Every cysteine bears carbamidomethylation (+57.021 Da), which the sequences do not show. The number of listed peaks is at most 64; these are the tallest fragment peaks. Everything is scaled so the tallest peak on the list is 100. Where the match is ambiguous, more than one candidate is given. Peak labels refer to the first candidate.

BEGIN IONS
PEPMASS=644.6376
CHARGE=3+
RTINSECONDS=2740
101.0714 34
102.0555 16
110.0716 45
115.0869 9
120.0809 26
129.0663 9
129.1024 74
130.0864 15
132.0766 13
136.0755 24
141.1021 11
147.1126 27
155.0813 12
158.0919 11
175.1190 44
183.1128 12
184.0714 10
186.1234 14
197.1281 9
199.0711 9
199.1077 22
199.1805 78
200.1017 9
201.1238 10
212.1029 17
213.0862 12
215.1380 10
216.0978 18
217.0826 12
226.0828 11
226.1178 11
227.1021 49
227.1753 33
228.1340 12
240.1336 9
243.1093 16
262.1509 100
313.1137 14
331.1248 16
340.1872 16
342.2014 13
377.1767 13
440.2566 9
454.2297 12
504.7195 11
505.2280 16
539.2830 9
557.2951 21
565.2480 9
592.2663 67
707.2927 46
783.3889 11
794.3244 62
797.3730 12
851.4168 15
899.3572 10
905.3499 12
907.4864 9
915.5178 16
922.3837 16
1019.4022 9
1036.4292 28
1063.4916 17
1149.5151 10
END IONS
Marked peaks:
- 175.1190: y(1) +R
- 262.1509: y(2) +S
- 377.1767: y(3) +D
- 592.2663: y(5) +SQ
- 707.2927: y(6) +D
- 794.3244: y(7) +S
- 922.3837: y(8) +Q
- 1036.4292: y(9) +N
- 1149.5151: y(10) +I
- 227.1753: b(2) +LL
- 342.2014: b(3) +D
- 557.2951: b(5) +TN
- 783.3889: b(7) +PE
- 158.0919: y(1)-NH3
- 905.3499: y(8)-NH3
- 1019.4022: y(9)-NH3
- 539.2830: b(5)-H2O
- 199.1805: a(2)
- 199.0711: DT-H2O internal
- 199.1077: PE-CO internal
- 212.1029: NP internal
- 216.0978: TN internal
- 217.0826: DT internal
- 227.1021: PE internal
- 228.1340: IN internal
- 243.1093: NQ internal
- 313.1137: DTN-H2O internal
- 331.1248: DTN internal
- 340.1872: PEI internal
- 454.2297: NPEI internal
- 101.0714: Imm-Q
- 102.0555: Imm-E
Proposed sequence: LLDTNPEINQSDSQDSR (almost certain)
Calculated mass: 1930.8868 Da | Precursor error: +2.1 ppm | Share of listed intensity explained: 62% | Bond coverage: 12 of 16

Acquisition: Sample origin: Homo sapiens. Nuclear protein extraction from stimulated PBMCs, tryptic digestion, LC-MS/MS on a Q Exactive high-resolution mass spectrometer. The sample: material: peripheral blood mononuclear cells; treatment: inflammatory stimulation; extract: nuclear proteins; method: Q Exactive LC-MS/MS. Protein digestion was performed with trypsin. Fragmentation by HCD.